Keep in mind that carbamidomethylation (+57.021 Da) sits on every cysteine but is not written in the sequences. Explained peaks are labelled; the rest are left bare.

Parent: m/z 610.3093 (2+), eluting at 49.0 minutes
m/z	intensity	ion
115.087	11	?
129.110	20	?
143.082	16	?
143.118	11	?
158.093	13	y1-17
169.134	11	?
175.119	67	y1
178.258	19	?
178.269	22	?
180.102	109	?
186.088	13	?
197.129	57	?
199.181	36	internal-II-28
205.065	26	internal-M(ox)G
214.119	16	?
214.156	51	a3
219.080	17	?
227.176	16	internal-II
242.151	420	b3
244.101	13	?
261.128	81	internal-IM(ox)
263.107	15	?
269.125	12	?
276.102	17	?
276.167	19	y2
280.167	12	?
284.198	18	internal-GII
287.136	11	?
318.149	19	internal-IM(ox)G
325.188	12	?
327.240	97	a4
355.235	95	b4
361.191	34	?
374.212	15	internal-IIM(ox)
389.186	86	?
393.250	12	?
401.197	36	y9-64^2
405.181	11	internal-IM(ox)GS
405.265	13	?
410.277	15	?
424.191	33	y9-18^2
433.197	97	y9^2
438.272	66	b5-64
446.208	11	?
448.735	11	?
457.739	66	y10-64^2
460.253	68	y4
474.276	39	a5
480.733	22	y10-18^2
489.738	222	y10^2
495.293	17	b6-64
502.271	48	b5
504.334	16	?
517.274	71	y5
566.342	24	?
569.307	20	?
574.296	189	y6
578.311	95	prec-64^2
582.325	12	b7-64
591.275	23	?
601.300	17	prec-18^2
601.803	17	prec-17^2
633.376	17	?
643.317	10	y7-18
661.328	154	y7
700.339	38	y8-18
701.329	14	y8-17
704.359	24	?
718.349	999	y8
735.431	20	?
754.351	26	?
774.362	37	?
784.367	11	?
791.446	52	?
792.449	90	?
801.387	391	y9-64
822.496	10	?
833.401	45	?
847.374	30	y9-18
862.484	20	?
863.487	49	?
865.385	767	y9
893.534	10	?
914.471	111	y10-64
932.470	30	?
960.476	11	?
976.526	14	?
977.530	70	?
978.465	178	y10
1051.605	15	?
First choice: AGIIM(ox)GSGGPSTR (confident, 99%)
Formula: C49H86N16O18S
Explained intensity: 80%
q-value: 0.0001
From protein: 3-oxoacyl-[acyl-carrier-protein] synthase 1 (fabB, Q2KE03)
Residues the ladder does not order: A1-I3, P10-S11

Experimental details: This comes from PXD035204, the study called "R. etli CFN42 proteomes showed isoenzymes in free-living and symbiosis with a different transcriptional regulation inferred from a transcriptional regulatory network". Sample: Rhizobium etli CFN 42. Sample conditions: strain: CFN42; material: free-living cells; setting: free-living culture; time: 6 h growth; medium: minimal medium with ammonium chloride and succinate. Protein digestion was performed with trypsin. MS/MS on LTQ, fragmentation by HCD.